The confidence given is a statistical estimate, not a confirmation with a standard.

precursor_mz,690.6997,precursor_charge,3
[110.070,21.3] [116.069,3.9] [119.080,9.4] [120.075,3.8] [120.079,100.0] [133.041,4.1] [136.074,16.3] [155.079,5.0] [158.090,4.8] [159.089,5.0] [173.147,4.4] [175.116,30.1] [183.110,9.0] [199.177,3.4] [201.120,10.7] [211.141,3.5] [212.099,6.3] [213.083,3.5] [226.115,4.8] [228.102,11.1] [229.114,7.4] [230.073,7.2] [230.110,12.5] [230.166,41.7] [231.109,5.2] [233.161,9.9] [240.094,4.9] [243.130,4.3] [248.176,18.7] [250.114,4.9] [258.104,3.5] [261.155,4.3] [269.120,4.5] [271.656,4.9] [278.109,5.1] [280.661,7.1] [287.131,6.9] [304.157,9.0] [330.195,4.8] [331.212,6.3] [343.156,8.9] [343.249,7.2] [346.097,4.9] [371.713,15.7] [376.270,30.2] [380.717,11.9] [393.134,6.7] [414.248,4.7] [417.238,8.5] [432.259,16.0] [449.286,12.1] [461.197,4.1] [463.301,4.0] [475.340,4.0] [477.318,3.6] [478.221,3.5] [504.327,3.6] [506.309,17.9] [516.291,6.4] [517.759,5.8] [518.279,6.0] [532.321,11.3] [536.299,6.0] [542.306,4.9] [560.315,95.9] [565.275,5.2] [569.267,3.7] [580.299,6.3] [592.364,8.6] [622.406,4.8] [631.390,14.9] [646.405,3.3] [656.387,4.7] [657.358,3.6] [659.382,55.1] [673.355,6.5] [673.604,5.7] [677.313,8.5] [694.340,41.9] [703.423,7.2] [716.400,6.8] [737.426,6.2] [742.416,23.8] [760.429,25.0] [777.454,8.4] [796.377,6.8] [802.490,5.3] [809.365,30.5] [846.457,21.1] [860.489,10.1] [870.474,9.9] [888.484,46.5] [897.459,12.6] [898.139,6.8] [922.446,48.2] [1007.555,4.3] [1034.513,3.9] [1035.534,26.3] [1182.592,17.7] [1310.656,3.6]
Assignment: [+229.1629]-TTQVTQFILDNYIER (secure, 99%)
Monoisotopic mass: 2069.0996 Da
Precursor mass error: -10.8 ppm
Bonds covered: 14 of 14
From protein: ATP-dependent DNA/RNA helicase DHX36 (Dhx36, Q8VHK9)
Order taken from the database: none
Matched peaks:
imm(F)	120.079
imm(Y)	136.074
y1-NH3	158.090
y1	175.116
internal VT-H2O	183.110
internal VT	201.120
internal TQ-H2O	212.099
internal LD	229.114
internal DN	230.073
internal TQ	230.110
whole tag	230.166
internal FI-CO	233.161
internal IE	243.130
internal NY-CO	250.114
internal FI	261.155
internal NY	278.109
y2-NH3	287.131
y2	304.157
b1	331.212
internal LDN	343.156
internal DNY	393.134
b2-H2O	414.248
y3	417.238
b2	432.259
a3	532.321
b3-H2O	542.306
b3	560.315
y4	580.299
a4	631.390
b4	659.382
y5-NH3	677.313
y5	694.340
b5-H2O	742.416
b5	760.429
y6	809.365
a6	860.489
b6-H2O	870.474
b6	888.484
y7	922.446
y8	1035.534
y9	1182.592
y10	1310.656

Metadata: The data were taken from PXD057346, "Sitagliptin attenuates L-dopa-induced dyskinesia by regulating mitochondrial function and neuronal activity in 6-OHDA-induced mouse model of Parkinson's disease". The biological material was derived from Mus musculus. Conditions of this sample: run type: fraction series; material: striatum; mixed conditions: vehicle + L-dopa and sitagliptin + L-dopa; fraction: fraction 09. The peptides result from digestion with trypsin. Recorded with HCD fragmentation (instrument: Orbitrap Exploris 240).